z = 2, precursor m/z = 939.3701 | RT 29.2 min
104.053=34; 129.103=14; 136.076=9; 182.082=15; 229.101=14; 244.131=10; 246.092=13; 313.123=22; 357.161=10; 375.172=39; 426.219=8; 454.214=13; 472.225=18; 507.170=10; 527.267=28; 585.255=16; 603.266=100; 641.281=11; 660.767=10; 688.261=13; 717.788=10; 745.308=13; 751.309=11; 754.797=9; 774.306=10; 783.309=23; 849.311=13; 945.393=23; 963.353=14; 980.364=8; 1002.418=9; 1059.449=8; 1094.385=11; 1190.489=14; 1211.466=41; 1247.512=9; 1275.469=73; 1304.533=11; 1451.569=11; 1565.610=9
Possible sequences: {"KDMPMPGGMGGMGGM(ox)GGMY": "near certain, 99%"}
PTMs: oxidation on M15; Explained intensity: 73%; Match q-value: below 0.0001; Protein: Chaperonin GroEL (groEL, Q72AL6); Residues: 529-547; Protein's organism: Nitratidesulfovibrio vulgaris; Residues whose order the peaks leave open: K1-D2, P6-G10
Identified fragments: {"y1": 182.082, "y2": 313.123, "y14": 1275.469, "b2": 244.131, "b3": 375.172, "b4": 472.225, "b5": 603.266, "b10": 1002.418, "b11": 1059.449, "b12": 1190.489, "b13": 1247.512, "b14": 1304.533, "b15": 1451.569, "b16^2": 754.797, "b17": 1565.610, "b17^2": 783.309, "y14-64": 1211.466, "b3-18": 357.161, "b4-18": 454.214, "b5-18": 585.255, "b17-18^2": 774.306, "internal MP": 229.101, "internal GGM": 246.092, "Imm-M": 104.053, "Imm-Y": 136.076}

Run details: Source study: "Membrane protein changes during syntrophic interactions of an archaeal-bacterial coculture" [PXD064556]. Species listed for the study: Nitratidesulfovibrio vulgaris str. Hildenborough and Methanococcus maripaludis S2. Sample conditions: material: whole cells; medium: CCMA medium, anaerobic, 37 °C; time: stationary phase. The proteins underwent trypsin digestion. Fragmentation by HCD; spectra measured on Orbitrap Exploris 480.